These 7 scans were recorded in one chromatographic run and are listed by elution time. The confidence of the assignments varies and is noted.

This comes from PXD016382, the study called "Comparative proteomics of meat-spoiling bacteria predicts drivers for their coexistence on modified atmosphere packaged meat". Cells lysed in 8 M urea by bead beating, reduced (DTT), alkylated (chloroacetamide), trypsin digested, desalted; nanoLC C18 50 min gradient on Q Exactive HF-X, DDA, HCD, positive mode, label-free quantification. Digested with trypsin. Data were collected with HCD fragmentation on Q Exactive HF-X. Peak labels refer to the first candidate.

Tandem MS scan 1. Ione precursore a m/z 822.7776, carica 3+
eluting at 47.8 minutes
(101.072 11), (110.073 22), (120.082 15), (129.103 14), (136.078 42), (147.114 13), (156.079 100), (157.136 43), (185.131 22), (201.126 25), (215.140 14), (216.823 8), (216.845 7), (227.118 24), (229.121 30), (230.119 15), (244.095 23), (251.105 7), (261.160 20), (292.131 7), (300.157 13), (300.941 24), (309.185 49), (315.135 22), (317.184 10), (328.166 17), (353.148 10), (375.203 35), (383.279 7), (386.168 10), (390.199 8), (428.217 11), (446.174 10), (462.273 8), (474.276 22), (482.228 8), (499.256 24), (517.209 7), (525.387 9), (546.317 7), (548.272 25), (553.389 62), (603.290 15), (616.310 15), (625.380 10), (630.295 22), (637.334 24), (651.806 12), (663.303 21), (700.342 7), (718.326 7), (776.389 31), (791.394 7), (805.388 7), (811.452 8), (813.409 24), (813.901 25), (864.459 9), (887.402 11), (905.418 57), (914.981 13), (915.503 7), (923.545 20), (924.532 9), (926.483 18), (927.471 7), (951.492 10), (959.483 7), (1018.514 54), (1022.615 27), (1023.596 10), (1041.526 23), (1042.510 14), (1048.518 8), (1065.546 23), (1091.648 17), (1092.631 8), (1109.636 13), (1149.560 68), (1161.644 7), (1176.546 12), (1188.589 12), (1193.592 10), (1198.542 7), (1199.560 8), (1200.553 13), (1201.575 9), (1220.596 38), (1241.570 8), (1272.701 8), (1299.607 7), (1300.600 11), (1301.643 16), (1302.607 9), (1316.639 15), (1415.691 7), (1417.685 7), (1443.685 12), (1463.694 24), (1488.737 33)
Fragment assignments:
147.114	y1 +K
261.160	y2 +N
375.203	y3 +N
474.276	y4 +V
637.334	y5 +Y
864.459	y7 +NL
951.492	y8 +S
1065.546	y9 +N
1193.592	y10 +Q
1443.685	y12 +SY
383.279	b3 +RII
553.389	b5 +GL
923.545	b9
462.273	b9^2
1022.615	b10 +V
1109.636	b11 +S
1272.701	b12 +Y
914.981	b17^2
129.103	y1-18
229.121	y4-17^2
1048.518	y9-17
1176.546	y10-17
813.409	y14-18^2
813.901	y14-17^2
1091.648	b11-18
1092.631	b11-17
546.317	b11-18^2
328.166	int. VNN
101.072	imm Q
136.078	imm Y
Match: RIIGLPGDTVSYQNSNLYVNNK via the M+1 peak
Posterior probability: 0.99
Other possibilities: none
Mods: none | Formula: C108H173N31O35

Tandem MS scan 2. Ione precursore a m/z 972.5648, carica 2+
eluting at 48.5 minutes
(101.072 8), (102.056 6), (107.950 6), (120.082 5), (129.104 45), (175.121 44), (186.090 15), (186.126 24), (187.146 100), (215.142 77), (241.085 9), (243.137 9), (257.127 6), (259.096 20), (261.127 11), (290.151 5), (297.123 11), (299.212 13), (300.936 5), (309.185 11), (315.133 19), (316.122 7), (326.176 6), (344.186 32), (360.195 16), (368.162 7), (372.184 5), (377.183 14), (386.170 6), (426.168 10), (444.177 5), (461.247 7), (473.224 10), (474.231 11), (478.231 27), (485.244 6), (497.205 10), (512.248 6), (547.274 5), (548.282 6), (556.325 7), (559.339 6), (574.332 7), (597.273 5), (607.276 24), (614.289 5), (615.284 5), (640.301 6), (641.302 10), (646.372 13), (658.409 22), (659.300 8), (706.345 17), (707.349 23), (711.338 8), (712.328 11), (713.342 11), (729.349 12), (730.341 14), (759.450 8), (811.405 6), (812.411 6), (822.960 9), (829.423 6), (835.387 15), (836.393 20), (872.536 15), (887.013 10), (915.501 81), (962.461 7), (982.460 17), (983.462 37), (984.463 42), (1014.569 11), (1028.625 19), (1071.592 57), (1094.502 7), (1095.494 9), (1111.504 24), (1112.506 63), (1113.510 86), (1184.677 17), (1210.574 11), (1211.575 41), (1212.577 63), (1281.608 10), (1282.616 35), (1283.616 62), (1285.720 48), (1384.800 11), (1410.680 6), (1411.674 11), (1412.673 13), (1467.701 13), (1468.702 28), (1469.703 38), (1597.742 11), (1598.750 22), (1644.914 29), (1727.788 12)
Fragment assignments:
175.121	y1 +R
915.501	y9
1014.569	y10 +V
1071.592	y11 +G
1184.677	y12 +I
1285.720	y13 +T
1384.800	y14 +V
1644.914	y16 +PY
822.960	y16^2
887.013	y17^2 +K
299.212	b3 +IGK
759.450	b7
872.536	b8 +I
1028.625	b10 +GV
102.056	imm E
Match: IGKPYVTIGVPSGVTAVER via the M+1 peak
Posterior probability: 0.99
Other possibilities: none
Mods: none | Formula: C88H147N23O26

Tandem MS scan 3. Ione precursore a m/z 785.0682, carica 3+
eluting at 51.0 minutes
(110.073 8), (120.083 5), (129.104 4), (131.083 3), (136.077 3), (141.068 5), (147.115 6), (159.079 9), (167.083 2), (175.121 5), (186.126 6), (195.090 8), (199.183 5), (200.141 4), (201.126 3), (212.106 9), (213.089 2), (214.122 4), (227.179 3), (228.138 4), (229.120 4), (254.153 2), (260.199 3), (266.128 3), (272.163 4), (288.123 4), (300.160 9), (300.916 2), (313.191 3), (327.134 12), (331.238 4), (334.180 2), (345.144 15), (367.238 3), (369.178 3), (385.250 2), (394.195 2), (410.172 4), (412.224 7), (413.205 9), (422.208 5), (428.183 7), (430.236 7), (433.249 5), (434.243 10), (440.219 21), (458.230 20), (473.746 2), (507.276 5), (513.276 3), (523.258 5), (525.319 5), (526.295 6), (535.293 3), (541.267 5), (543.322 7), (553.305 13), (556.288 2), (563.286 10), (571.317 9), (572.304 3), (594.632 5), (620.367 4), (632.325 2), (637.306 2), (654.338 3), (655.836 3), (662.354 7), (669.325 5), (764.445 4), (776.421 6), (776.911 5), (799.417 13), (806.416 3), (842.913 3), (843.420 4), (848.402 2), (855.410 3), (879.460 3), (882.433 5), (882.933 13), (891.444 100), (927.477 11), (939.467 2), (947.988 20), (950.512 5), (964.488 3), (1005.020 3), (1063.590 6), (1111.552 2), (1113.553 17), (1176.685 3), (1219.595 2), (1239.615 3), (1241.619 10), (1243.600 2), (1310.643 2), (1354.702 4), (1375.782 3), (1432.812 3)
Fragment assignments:
175.121	y1 +R
434.243	y4 +STA
563.286	y5 +E
662.354	y6 +V
799.417	y7 +H
927.477	y8 +Q
1113.553	y9 +W
1241.619	y10 +Q
1354.702	y11 +L
842.913	y14^2 +DNT
891.444	y15^2 +P
947.988	y16^2 +L
159.079	b2 +GT
345.144	b4 +AD
458.230	b5 +L
571.317	b6 +L
882.433	y15-18^2
882.933	y15-17^2
939.467	y16-17^2
141.068	b2-18
212.106	b3-18
327.134	b4-18
440.219	b5-18
553.305	b6-18
131.083	a2
430.236	a5
543.322	a6
199.183	int. LL-28
201.126	int. DL-28
213.089	int. PD
227.179	int. LL
229.120	int. DL
266.128	int. QH
288.123	int. TAD
300.160	int. ADL
428.183	int. PDNT
541.267	int. PDNTL
669.325	int. PDNTLQ
110.073	imm H
843.420	y14^2 isotope
Match: GTADLLPDNTLQWQHVESTAR via the M+1 peak
Posterior probability: 0.99
Other possibilities: none
Mods: none | Formula: C101H158N30O35

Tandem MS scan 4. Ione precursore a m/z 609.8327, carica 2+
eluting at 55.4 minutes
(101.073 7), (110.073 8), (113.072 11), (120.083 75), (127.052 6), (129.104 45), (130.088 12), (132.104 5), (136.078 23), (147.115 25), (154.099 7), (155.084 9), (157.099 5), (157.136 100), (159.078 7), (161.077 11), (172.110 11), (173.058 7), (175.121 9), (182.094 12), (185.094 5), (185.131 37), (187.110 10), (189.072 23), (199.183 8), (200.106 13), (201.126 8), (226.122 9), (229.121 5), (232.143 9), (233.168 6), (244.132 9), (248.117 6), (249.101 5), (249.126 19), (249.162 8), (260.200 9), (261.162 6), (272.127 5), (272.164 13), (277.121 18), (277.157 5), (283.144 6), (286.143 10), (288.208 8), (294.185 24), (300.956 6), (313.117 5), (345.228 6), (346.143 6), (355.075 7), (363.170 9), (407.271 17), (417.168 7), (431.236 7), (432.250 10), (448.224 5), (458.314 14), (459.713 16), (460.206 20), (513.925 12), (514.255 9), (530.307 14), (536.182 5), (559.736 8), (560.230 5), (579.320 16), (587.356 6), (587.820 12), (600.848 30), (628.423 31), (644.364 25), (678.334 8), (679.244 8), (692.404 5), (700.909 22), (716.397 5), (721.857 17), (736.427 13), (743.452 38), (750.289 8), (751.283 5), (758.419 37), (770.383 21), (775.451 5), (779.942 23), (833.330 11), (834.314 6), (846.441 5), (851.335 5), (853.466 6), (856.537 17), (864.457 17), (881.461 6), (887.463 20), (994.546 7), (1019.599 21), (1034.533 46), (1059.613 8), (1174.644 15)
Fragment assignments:
147.115	y1 +K
294.185	y2 +F
407.271	y3 +L
758.419	y6 +STY
887.463	y7 +E
1034.533	y8 +F
185.131	b2 +AI
129.104	y1-18
130.088	y1-17
277.157	y2-17
157.136	a2
120.083	imm F
136.078	imm Y
Match: AIFESTYLFK
Posterior probability: 0.99
Other possibilities: none
Mods: none | Formula: C60H87N11O16 | Specificity: one end was not made by the enzyme

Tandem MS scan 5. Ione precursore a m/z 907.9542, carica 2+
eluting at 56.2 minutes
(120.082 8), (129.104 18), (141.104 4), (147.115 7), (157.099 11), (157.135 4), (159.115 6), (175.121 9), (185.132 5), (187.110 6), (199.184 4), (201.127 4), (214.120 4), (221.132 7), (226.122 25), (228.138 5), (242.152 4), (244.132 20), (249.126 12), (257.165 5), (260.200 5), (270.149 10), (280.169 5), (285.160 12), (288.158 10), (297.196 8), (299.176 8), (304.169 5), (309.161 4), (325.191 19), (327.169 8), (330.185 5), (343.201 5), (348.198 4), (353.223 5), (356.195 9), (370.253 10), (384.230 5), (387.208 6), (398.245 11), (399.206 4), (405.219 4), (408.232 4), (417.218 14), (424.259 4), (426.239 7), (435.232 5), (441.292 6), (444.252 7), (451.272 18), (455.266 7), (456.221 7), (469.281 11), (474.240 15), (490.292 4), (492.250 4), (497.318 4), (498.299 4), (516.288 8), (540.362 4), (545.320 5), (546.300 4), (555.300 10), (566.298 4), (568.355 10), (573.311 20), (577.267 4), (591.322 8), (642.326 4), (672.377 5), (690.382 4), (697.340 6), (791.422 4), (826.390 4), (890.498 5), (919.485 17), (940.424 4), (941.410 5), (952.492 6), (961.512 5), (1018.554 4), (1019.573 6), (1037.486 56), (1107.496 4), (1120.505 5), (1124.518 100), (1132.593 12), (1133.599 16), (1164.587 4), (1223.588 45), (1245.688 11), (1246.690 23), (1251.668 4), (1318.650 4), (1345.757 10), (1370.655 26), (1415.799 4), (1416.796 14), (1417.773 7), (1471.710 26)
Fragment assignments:
175.121	y1 +R
451.272	y3 +YL
566.298	y4 +D
697.340	y5 +M
826.390	y6 +E
940.424	y7 +N
1037.486	y8 +P
1124.518	y9 +S
1223.588	y10 +V
1370.655	y11 +F
1471.710	y12 +T
157.099	b2 +GV
244.132	b3 +S
343.201	b4 +V
444.252	b5 +T
591.322	b6 +F
690.382	b7 +V
1107.496	y9-17
226.122	b3-18
325.191	b4-18
426.239	b5-18
573.311	b6-18
672.377	b7-18
129.104	a2
159.115	int. VS-28
187.110	int. VS
201.127	int. VT
221.132	int. TF-28
249.126	int. TF
270.149	int. SVT-18
288.158	int. SVT
330.185	int. VTF-18
348.198	int. VTF
435.232	int. SVTF
120.082	imm F
Match: GVSVTFVSPNEMDYLR via the M+1 peak
Posterior probability: 0.99
Other possibilities: none
Mods: none | Formula: C80H124N20O26S

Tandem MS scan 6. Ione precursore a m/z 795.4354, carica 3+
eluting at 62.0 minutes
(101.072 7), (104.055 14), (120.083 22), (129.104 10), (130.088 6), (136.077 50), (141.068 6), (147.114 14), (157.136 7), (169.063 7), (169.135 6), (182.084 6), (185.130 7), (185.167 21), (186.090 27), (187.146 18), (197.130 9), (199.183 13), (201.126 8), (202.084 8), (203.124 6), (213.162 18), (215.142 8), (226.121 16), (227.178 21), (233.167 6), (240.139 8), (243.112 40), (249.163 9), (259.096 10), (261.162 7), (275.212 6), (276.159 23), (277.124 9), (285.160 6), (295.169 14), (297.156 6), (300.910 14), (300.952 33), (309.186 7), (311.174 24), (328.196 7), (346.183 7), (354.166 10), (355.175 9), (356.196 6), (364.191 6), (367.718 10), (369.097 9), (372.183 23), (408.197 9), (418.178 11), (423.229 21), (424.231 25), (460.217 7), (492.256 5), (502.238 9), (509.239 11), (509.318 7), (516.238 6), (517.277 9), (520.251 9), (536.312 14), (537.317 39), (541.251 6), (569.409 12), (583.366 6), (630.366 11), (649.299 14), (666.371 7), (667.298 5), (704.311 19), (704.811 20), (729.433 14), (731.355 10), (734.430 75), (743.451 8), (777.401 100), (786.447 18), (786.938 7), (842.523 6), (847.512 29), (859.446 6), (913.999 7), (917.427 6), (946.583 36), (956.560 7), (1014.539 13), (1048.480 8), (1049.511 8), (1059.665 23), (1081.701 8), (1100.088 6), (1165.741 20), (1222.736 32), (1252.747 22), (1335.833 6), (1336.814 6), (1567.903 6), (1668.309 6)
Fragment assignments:
147.114	y1 +K
275.212	y2 +K
509.318	y4 +AY
734.430	y6 +PQ
367.718	y6^2
847.512	y7 +L
946.583	y8 +V
1059.665	y9 +I
1222.736	y10 +Y
1335.833	y11 +I
1567.903	y13 +TM
913.999	y15^2 +MQ
1014.539	y17^2 +SN
186.090	b2 +AN
243.112	b3 +G
356.196	b4 +L
917.427	b9
1048.480	b10 +M
129.104	y1-18
130.088	y1-17
169.063	b2-17
285.160	int. NGL
346.183	int. TMI
408.197	int. MIY
101.072	imm Q
104.055	imm M
136.077	imm Y
Match: ANGLSNMQTMIYIVLPQAYKK via the M+1 peak
Posterior probability: 0.99
Other possibilities: none
Mods: none | Formula: C107H175N27O30S2

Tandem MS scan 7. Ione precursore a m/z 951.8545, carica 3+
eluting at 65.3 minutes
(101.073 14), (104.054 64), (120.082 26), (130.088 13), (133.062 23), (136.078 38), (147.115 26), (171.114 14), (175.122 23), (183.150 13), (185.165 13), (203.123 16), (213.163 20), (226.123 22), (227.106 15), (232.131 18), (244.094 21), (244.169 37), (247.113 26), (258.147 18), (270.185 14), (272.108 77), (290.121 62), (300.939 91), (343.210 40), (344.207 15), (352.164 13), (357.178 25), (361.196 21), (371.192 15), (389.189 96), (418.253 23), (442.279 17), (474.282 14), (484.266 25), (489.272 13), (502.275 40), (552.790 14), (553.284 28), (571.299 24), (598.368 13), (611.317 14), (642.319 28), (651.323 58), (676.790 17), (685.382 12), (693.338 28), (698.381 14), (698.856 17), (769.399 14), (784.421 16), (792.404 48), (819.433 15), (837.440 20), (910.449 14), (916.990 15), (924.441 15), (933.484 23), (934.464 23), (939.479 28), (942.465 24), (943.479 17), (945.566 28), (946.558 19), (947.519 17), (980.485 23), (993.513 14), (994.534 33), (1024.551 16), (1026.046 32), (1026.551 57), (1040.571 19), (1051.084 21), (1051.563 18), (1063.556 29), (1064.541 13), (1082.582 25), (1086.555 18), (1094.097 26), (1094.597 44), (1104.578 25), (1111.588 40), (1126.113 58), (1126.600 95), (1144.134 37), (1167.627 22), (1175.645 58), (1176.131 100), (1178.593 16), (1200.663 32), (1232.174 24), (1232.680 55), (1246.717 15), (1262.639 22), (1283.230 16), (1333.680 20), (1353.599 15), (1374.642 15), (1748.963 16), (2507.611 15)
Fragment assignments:
147.115	y1 +K
1104.578	y10
552.790	y10^2
916.990	y16^2
1026.046	y18^2 +FA
1082.582	y19^2 +I
1126.113	y20^2 +S
1175.645	y21^2 +V
1232.174	y22^2 +I
290.121	b3 +GTM
389.189	b4 +V
502.275	b5 +I
130.088	y1-17
1040.571	y10-64
1094.097	y20-64^2
272.108	b3-18
484.266	b5-18
361.196	a4
474.282	a5
344.207	int. MVI
101.073	imm Q
104.054	imm M
120.082	imm F
1026.551	y18^2 isotope
1094.597	y20-64^2 isotope
1232.680	y22^2 isotope
Match: GTMVIVSIFARPITFNPMQLM[Oxidation]NAGVK via the M+2 peak
Posterior probability: 0.55
Other possibilities: GTMVIVSIFARPITFNPM[Oxidation]QLMNAGVK via the M+2 peak 0.30